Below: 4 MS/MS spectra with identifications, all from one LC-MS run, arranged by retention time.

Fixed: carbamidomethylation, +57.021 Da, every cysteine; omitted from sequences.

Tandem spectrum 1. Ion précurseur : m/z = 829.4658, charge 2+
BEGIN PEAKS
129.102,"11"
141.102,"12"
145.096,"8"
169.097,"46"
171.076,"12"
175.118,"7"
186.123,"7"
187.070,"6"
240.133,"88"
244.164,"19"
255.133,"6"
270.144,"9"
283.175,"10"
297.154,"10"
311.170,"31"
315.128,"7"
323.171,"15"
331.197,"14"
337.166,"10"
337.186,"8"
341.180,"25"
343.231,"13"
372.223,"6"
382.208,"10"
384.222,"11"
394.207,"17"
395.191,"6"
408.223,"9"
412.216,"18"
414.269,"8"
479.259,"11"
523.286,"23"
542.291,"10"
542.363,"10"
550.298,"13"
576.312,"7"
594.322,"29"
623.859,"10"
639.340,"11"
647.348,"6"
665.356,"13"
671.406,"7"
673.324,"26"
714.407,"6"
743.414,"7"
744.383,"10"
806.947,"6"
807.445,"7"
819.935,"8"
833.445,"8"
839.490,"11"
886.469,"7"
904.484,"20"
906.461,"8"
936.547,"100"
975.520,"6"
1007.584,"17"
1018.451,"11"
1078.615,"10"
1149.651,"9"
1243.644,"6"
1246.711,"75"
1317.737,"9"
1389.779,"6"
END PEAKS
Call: TAPAAPAAAPPAEKAPVK
Probability correct: 99%
Theoretical neutral mass: 1656.9199 Da; Intensity explained: 62%; Order taken from the database: T1-A2, P11-A12, P16-K18
Annotation:
y1-H2O 129.10
a2 145.10
int APA 240.13
b3 270.14
int APAA 311.17
b4-H2O 323.17
int PAAP 337.19
b4 341.18
y3 343.23
a5 384.22
b5-H2O 394.21
int PPAE 395.19
int PAAPA 408.22
b5 412.22
y4 414.27
int PAAPAA 479.26
int PPAEK 523.29
y5 542.36
int PPAEKA 594.32
y13(2+) 623.86
y6 671.41
y16(2+) 743.41
y8 839.49
y9 936.55
y10 1007.58
y11 1078.62
y12 1149.65
y13 1246.71
y14 1317.74

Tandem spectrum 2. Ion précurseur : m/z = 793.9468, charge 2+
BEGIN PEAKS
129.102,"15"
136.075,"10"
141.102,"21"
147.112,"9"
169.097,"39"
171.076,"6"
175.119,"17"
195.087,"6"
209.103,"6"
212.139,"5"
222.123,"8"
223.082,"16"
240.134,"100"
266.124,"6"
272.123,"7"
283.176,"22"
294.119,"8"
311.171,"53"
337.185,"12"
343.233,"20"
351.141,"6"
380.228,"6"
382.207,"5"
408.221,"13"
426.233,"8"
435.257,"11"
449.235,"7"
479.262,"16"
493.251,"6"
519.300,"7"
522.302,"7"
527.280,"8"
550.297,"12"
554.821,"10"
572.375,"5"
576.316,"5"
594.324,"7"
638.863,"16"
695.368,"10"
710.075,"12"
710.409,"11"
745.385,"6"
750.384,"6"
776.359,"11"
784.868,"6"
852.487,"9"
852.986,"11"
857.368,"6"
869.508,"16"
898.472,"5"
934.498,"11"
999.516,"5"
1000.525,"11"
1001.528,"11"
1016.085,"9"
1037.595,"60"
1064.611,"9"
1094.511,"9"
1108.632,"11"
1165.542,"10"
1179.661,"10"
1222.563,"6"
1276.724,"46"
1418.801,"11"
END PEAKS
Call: APAAPAAPAPAEKTPVK
Probability correct: 99%
Theoretical neutral mass: 1585.8828 Da; Intensity explained: 68%; Order taken from the database: A1-P2, P8-A9, P10-E12, K13-T14, P15-V16
Annotation:
y1-H2O 129.10
a2 141.10
y1 147.11
b2 169.10
a3 212.14
b3-H2O 222.12
b3 240.13
a4 283.18
b4 311.17
int PAAP 337.19
y3 343.23
a5 380.23
b5 408.22
int PAEK 426.23
y8(2+) 435.26
b6 479.26
y10(2+) 519.30
a7 522.30
int PAEKT 527.28
b7 550.30
y11(2+) 554.82
y5 572.38
int PAPAEK 594.32
y13(2+) 638.86
y8-NH3 852.49
y8 869.51
y10 1037.60
y11 1108.63
y12 1179.66
y13 1276.72
y15 1418.80

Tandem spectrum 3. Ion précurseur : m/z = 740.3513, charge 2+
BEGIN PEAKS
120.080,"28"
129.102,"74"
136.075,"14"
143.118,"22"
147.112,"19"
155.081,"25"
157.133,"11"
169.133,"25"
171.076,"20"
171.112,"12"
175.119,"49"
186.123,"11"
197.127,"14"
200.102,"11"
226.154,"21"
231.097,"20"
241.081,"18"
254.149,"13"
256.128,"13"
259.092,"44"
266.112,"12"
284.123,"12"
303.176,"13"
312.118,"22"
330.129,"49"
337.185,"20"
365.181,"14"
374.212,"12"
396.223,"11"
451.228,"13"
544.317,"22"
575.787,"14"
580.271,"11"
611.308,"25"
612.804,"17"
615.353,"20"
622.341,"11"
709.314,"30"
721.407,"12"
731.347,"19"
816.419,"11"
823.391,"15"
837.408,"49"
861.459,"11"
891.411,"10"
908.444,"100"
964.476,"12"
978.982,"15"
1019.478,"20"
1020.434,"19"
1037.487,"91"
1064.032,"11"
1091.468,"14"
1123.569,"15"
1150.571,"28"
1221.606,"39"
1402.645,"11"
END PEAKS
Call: EEALEAKEEFER
Probability correct: 99%
Theoretical neutral mass: 1478.6889 Da; Intensity explained: 53%; Order taken from the database: F10-E11
Annotation:
F immonium 120.08
y1 175.12
a2 231.10
b2-H2O 241.08
b2 259.09
b3-H2O 312.12
b3 330.13
y3 451.23
y9(2+) 575.79
y4 580.27
y10(2+) 611.31
y5 709.31
parent-H2O(2+) 731.35
y6 837.41
y7-NH3 891.41
y7 908.44
y8-H2O 1019.48
y8 1037.49
y9 1150.57
y10 1221.61

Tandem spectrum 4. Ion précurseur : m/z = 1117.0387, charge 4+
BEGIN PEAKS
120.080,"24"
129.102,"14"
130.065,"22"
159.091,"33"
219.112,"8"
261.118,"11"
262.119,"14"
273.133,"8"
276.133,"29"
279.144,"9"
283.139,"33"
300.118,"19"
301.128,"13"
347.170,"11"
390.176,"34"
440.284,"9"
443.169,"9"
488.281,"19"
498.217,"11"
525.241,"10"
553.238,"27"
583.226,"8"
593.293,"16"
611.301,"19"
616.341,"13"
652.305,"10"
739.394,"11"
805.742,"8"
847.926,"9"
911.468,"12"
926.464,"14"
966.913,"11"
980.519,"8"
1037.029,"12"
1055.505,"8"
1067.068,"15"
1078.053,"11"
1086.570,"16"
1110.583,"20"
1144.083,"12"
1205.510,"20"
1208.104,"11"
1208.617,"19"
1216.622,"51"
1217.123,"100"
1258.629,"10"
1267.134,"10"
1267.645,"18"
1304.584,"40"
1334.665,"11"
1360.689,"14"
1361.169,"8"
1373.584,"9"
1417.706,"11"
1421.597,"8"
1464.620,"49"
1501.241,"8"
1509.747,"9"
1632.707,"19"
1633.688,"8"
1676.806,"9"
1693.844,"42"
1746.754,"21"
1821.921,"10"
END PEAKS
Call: [Carbamyl]-AFQYVETHGEVCPANWTPDSPTIKPSPAASKEYFQKVNQ
Probability correct: 99%
Theoretical neutral mass: 4464.1121 Da; Intensity explained: 76%; Order taken from the database: A1-F2, E6-E10, P13-A14, P18-D19, P21-I23, P25-S26, P27-K31, Y33-F34, K36-V37, N38-Q39
Annotation:
F immonium 120.08
W immonium 159.09
y2 261.12
b2 262.12
int NW-CO 273.13
int FQ 276.13
int PAN 283.14
int PDS 300.12
int NW 301.13
b3 390.18
int PTIK 440.28
int CPAN 443.17
y4 488.28
int PDSPT 498.22
a4 525.24
b4 553.24
int PDSPTI 611.30
y5 616.34
b5 652.31
y16(2+) 911.47
y7 926.46
b16(2+) 966.91
y8 1055.51
y19(2+) 1067.07
y20(2+) 1110.58
b10 1205.51
y22-NH3(2+) 1208.10
y22(2+) 1216.62
y22(2+)+i 1217.12
y23-NH3(2+) 1258.63
y23(2+) 1267.13
y23(2+)+i 1267.65
b11 1304.58
b12 1464.62
y27(2+) 1501.24
y13 1509.75
b14 1632.71
y15-NH3 1676.81
y15 1693.84
b15 1746.75
y16 1821.92

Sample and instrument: Source organism: Homo sapiens. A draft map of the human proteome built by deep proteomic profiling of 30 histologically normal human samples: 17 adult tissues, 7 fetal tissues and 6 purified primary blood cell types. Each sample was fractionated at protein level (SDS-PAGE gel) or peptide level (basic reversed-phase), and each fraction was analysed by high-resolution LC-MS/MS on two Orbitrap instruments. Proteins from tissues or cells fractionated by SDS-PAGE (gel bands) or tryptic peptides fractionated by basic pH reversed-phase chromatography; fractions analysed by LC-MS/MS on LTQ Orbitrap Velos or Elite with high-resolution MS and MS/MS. The sample: clinical group: histologically normal; time: fetal; material: testis; extract: basic reversed-phase peptide fractionation; method: basic reversed-phase fractionation, LTQ Orbitrap Elite; fraction: 10. Dissociation method: HCD.